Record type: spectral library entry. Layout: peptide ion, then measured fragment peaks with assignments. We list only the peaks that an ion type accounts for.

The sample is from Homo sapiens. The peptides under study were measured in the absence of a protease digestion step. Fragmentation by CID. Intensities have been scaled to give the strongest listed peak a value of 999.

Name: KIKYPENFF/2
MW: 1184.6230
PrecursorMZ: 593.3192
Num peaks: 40
224.176 13 b2-H2O
225.160 12 b2-NH3
227.102 46 int. PE
234.123 85 int. NF-CO
242.186 122 b2
262.118 80 int. NF
313.154 260 y2
341.144 103 int. PEN
353.254 15 b3-NH3
370.280 172 b3
405.250 86 int. IKY
427.197 45 y3
428.731 82 b7-NH3++
437.246 24 b7++
488.214 189 int. PENF
501.773 219 b8-H2O++
502.266 709 b8-NH3++
510.778 800 b8++
515.333 566 b4-H2O
533.344 444 b4
612.387 15 b5-H2O
630.397 38 b5
635.280 14 y5-H2O
636.266 77 y5-NH3
653.292 999 y5
741.429 46 b6-H2O
742.415 50 b6-NH3
759.439 264 b6
799.330 39 y6-NH3
816.355 666 y6
855.470 37 b7-H2O
856.456 186 b7-NH3
873.481 355 b7
926.446 55 y7-H2O
927.430 70 y7-NH3
944.449 558 y7
1003.527 87 b8-NH3
1020.551 111 b8
1040.512 61 y8-NH3
1057.534 706 y8
Match confidence: 99%

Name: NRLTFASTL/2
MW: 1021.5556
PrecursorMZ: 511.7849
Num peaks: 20
215.139 60 y2-H2O
233.149 249 y2
271.151 95 b2
302.171 132 y3-H2O
320.181 272 y3
373.208 114 y4-H2O
384.233 83 b3
391.219 86 y4
437.232 999 b8-H2O++
446.238 461 b8++
485.285 356 b4
538.287 266 y5
632.351 414 b5
639.335 86 y6
703.388 906 b6
752.419 150 y7
772.410 48 b7-H2O
790.421 579 b7
873.458 71 b8-H2O
891.466 312 b8
Match confidence: 99%

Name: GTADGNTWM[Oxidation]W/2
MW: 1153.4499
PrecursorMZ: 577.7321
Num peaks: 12
205.097 270 y1
345.140 76 b4
352.131 238 y2
498.195 127 b6-H2O
516.203 720 b6
538.212 308 y3
617.252 130 b7
639.257 999 y4
786.308 220 b8-NH3
932.359 86 b9-H2O
933.345 336 b9-NH3
950.365 460 b9
Match confidence: 99%

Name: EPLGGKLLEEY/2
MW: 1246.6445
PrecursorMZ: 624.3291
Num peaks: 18
182.081 92 y1
293.113 498 y2-H2O
311.123 102 y2
422.156 160 y3-H2O
436.218 131 b5-H2O
440.165 169 y3
502.280 62 y9-H2O++
511.283 173 y9++
524.785 169 b10-H2O++
533.791 109 b10++
553.251 82 y4
666.334 180 y5
677.399 269 b7-H2O
790.482 753 b8-H2O
794.428 83 y6
908.473 240 y8
919.524 895 b9-H2O
1048.567 999 b10-H2O
Match confidence: 99%